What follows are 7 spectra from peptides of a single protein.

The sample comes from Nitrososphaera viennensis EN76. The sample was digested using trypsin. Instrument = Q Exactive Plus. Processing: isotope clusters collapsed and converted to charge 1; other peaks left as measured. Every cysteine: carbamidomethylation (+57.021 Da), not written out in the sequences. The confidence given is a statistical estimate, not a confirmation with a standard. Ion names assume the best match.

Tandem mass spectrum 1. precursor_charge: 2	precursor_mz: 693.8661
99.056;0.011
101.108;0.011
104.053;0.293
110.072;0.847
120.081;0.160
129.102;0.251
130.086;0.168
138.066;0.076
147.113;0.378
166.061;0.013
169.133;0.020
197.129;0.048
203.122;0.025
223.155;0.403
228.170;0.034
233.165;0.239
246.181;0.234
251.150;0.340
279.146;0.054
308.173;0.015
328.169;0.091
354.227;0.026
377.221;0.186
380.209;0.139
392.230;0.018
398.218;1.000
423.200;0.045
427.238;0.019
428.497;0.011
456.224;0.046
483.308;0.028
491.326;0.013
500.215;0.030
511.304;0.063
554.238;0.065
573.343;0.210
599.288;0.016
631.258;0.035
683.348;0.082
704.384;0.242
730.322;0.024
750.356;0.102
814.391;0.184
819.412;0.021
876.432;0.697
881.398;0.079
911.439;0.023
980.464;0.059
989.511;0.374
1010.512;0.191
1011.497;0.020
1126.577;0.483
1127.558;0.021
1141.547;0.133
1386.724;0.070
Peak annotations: [(398.218, "b3"), (110.072, "imm(H)"), (876.432, "y8"), (1126.577, "y10"), (223.155, "int(IH-CO)"), (147.113, "y1"), (989.511, "y9"), (251.150, "int(IH)"), (104.053, "imm(M)"), (129.102, "y1-H2O"), (704.384, "y6"), (233.165, "a2"), (246.181, "y2"), (573.343, "y5"), (1010.512, "b9"), (377.221, "y3"), (814.391, "b7"), (130.086, "y1-NH3"), (120.081, "imm(F)"), (380.209, "b3-H2O"), (1141.547, "b10"), (328.169, "int(MPV)"), (683.348, "b6"), (1386.724, "prec"), (511.304, "b4"), (197.129, "int(PV)"), (456.224, "b8 2+"), (423.200, "int(HIGD)"), (228.170, "y2-H2O"), (483.308, "a4"), (911.439, "b8"), (819.412, "y7"), (169.133, "int(PV-CO)"), (427.238, "int(PVMV)"), (308.173, "int(HIG)"), (101.108, "imm(K)")]
Interpretation: FIHIGDMPVMVK, probability 99%

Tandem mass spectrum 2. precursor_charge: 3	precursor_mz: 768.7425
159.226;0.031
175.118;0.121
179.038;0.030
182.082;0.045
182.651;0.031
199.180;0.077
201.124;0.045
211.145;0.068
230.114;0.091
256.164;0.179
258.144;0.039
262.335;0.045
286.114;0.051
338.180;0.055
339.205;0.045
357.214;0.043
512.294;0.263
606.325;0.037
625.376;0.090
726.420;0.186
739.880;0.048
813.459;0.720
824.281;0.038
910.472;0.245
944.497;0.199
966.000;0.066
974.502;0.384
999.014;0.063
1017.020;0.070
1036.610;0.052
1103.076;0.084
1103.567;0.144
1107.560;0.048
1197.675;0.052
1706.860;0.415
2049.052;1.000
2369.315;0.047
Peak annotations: [(2049.052, "y17"), (813.459, "y7"), (1706.860, "y14"), (974.502, "y16 2+"), (512.294, "y4"), (910.472, "y15 2+"), (944.497, "y8"), (726.420, "y6"), (256.164, "b3"), (175.118, "y1"), (230.114, "int(TQ)"), (625.376, "y5"), (1103.076, "y19 2+"), (966.000, "y16-NH3 2+"), (338.180, "int(ISH)"), (1107.560, "y9"), (739.880, "y12 2+"), (339.205, "b4-H2O"), (201.124, "int(VT)"), (357.214, "b4"), (258.144, "int(GVT)")]
Interpretation: VGVTQLLDRTNYMSTISHLR, probability 99%

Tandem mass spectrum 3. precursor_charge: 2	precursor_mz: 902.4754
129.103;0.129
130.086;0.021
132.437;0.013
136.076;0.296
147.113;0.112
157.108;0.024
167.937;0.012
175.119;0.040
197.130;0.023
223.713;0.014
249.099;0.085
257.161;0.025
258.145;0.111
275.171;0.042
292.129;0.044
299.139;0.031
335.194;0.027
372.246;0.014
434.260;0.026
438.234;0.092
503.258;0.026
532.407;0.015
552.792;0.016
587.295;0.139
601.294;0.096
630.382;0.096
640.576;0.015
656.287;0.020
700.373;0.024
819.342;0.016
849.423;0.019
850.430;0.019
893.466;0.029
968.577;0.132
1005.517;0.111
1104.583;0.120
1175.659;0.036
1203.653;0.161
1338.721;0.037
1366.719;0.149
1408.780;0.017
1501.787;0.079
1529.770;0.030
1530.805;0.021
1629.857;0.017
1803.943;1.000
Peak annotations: [(1803.943, "prec"), (136.076, "imm(Y)"), (1203.653, "b11"), (1366.719, "b12"), (587.295, "b5"), (129.103, "y1-H2O"), (1104.583, "b10"), (147.113, "y1"), (258.145, "y2-NH3"), (1005.517, "b9"), (601.294, "y4"), (438.234, "y3"), (1501.787, "a13"), (292.129, "int(YQ)"), (275.171, "y2"), (1338.721, "a12"), (1175.659, "a11"), (1529.770, "b13"), (893.466, "prec-H2O 2+"), (503.258, "b9 2+"), (257.161, "y2-H2O"), (700.373, "y5"), (130.086, "y1-NH3"), (850.430, "b7 M+1"), (849.423, "b7"), (1629.857, "y14-H2O"), (552.792, "b10 2+")]
Interpretation: RFPADVYVGVVYYQK, probability 99%

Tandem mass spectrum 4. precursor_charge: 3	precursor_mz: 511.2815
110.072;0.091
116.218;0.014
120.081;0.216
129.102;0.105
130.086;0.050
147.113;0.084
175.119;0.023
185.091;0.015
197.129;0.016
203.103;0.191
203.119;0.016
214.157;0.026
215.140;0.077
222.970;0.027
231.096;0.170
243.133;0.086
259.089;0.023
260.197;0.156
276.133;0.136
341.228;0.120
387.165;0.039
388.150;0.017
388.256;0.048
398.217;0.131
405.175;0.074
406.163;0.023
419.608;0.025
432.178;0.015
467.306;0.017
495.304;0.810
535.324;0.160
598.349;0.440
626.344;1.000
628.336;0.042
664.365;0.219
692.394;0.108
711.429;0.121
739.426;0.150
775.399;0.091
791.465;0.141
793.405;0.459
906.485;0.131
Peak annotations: [(626.344, "b6"), (495.304, "b5"), (793.405, "y6"), (598.349, "a6"), (664.365, "y5"), (120.081, "imm(F)"), (535.324, "y4"), (260.197, "y2"), (739.426, "b7"), (276.133, "int(FQ)"), (906.485, "y7"), (711.429, "a7"), (341.228, "b3"), (129.102, "y1-H2O"), (775.399, "y6-H2O"), (243.133, "int(LE)"), (147.113, "y1"), (215.140, "int(LE-CO)"), (405.175, "int(EFQ)"), (130.086, "y1-NH3"), (388.256, "y3"), (387.165, "int(EFQ-H2O)"), (406.163, "int(EEF)"), (467.306, "a5"), (388.150, "int(EEF-H2O)")]
Interpretation: RIAPGMLEEFQIK, probability 99%

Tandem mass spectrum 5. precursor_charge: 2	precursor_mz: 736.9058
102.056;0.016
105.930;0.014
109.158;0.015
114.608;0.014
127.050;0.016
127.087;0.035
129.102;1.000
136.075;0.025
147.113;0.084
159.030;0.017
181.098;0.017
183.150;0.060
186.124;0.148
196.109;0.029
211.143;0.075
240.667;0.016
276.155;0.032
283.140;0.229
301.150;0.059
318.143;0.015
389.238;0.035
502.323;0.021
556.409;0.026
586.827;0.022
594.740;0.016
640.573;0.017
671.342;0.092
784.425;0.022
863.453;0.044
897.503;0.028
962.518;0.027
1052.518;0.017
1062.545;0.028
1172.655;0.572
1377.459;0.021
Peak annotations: [(129.102, "y1-H2O"), (1172.655, "y10"), (283.140, "b3-H2O"), (671.342, "int(PLVTME)"), (147.113, "y1"), (301.150, "b3"), (863.453, "y7"), (389.238, "y3"), (276.155, "y2"), (962.518, "y8"), (586.827, "y10 2+"), (502.323, "y4"), (102.056, "imm(E)")]
Interpretation: DGKPLVTMEIIEK, probability 99%

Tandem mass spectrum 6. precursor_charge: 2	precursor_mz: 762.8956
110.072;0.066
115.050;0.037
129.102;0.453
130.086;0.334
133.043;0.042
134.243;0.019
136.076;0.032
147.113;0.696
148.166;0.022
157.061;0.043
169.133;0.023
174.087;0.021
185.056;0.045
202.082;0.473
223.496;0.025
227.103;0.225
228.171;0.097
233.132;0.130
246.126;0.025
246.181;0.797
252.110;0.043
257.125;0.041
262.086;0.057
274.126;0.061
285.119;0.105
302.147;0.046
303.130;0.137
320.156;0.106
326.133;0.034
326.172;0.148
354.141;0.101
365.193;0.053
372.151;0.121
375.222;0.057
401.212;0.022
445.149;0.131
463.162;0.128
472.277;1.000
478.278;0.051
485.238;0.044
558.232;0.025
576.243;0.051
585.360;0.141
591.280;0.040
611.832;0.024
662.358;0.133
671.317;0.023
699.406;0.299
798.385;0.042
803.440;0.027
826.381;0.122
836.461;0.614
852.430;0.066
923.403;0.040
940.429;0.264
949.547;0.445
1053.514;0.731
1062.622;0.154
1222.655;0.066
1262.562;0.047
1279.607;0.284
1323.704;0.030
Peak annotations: [(472.277, "y4"), (246.181, "y2"), (1053.514, "b9"), (147.113, "y1"), (836.461, "y7"), (202.082, "b2"), (129.102, "y1-H2O"), (949.547, "y8"), (130.086, "y1-NH3"), (699.406, "y6"), (1279.607, "b11"), (940.429, "b8"), (227.103, "int(PE)"), (1062.622, "y9"), (326.172, "int(PEV)"), (585.360, "y5"), (303.130, "b3"), (662.358, "y11 2+"), (445.149, "b4-H2O"), (463.162, "b4"), (826.381, "b7"), (285.119, "b3-H2O"), (228.171, "y2-H2O"), (1222.655, "y10"), (110.072, "imm(H)"), (262.086, "int(TC)"), (375.222, "y3"), (365.193, "int(LHN)"), (576.243, "b5"), (478.278, "int(ILHN)"), (185.056, "b2-NH3"), (252.110, "int(HN)"), (133.043, "imm(C(cam))"), (923.403, "b8-NH3"), (1323.704, "y11"), (558.232, "b5-H2O"), (611.832, "y10 2+"), (671.317, "b6-H2O"), (174.087, "a2")]
Interpretation: SNTCILHNLPEVK, probability 99%

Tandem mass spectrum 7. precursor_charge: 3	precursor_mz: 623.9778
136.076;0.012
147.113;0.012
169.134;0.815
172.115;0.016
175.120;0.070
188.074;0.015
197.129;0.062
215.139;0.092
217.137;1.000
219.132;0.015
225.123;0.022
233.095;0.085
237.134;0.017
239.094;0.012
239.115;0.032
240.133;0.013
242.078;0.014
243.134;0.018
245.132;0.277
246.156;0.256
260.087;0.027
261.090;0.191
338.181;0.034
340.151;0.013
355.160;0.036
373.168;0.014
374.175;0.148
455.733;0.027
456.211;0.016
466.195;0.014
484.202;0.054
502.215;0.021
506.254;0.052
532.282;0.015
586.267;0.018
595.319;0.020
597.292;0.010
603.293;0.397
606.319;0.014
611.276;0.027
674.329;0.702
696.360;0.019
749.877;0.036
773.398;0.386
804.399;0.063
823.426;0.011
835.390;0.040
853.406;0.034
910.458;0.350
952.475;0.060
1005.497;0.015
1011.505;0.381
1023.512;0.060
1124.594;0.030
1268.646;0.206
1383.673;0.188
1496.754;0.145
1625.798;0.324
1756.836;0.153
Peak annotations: [(217.137, "a2"), (674.329, "y6"), (603.293, "y5"), (773.398, "y7"), (1011.505, "y9"), (910.458, "y8"), (1625.798, "y15"), (245.132, "b2"), (246.156, "y2"), (1268.646, "y12"), (261.090, "int(ME)"), (1383.673, "y13"), (1756.836, "y16"), (374.175, "b3"), (1496.754, "y14"), (215.139, "int(IT)"), (233.095, "int(ME-CO)"), (175.120, "y1"), (804.399, "y15-H2O 2+"), (197.129, "int(IT-H2O)"), (506.254, "y9 2+"), (338.181, "int(THV)"), (239.115, "int(TH)"), (1124.594, "y10"), (455.733, "y8 2+"), (260.087, "int(DGS)"), (225.123, "int(EL-H2O)"), (243.134, "int(EL)"), (586.267, "y5-NH3"), (237.134, "int(HV)"), (242.078, "int(DGS-H2O)"), (606.319, "y11 2+")]
Interpretation: IMELDGSITHVAPMEAR, probability 99%

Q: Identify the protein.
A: DNA-directed RNA polymerase subunit beta (rpoB, A0A060HG39).

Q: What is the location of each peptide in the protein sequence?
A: IMELDGSITHVAPMEAR (38-54), FIHIGDMPVMVK (81-92), SNTCILHNLPEVK (93-105), RIAPGMLEEFQIK (243-255), VGVTQLLDRTNYMSTISHLR (376-395), DGKPLVTMEIIEK (546-558), RFPADVYVGVVYYQK (944-958).

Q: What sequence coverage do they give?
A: The covered part amounts to 103 of 1085 residues (9%).